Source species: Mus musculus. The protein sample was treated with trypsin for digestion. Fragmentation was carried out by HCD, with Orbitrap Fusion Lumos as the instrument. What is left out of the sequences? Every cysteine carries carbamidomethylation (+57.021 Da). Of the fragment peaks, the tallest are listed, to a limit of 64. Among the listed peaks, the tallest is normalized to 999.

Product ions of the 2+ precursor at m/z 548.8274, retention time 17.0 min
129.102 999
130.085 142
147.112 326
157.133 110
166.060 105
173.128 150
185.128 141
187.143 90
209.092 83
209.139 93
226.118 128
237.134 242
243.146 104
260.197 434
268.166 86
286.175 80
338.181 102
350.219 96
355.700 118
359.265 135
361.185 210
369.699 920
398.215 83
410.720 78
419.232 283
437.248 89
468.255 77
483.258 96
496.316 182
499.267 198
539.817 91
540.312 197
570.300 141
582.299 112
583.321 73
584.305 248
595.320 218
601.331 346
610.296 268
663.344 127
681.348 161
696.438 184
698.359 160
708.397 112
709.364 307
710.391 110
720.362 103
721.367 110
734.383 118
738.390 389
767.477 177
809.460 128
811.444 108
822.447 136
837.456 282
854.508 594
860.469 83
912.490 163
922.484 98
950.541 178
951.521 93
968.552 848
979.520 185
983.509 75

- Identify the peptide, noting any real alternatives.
  KNSASLHVLK 0.99

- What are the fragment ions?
  129.102 y1-H2O
130.085 y1-NH3
147.112 y1
209.139 int(HV-CO)
226.118 b2-NH3
237.134 int(HV)
243.146 b2
260.197 y2
338.181 int(SLH)
350.219 int(LHV)
359.265 y3
361.185 b7-NH3++
369.699 b7++
410.720 b8-NH3++
419.232 b8++
437.248 int(SLHV)
539.817 p-H2O++
540.312 p-NH3++
583.321 b6-H2O
584.305 b6-NH3
601.331 b6
696.438 y6
710.391 a7
721.367 b7-NH3
738.390 b7
767.477 y7
809.460 a8
837.456 b8
854.508 y8
950.541 b9
951.521 y9-NH3
968.552 y9

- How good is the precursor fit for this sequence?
  By calculation the m/z is 548.8273, which means an error of +0.2 ppm.

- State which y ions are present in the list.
  y1, y2, y3, y6, y7, y8 and y9.

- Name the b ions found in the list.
  b2, b6, b7, b8 and b9.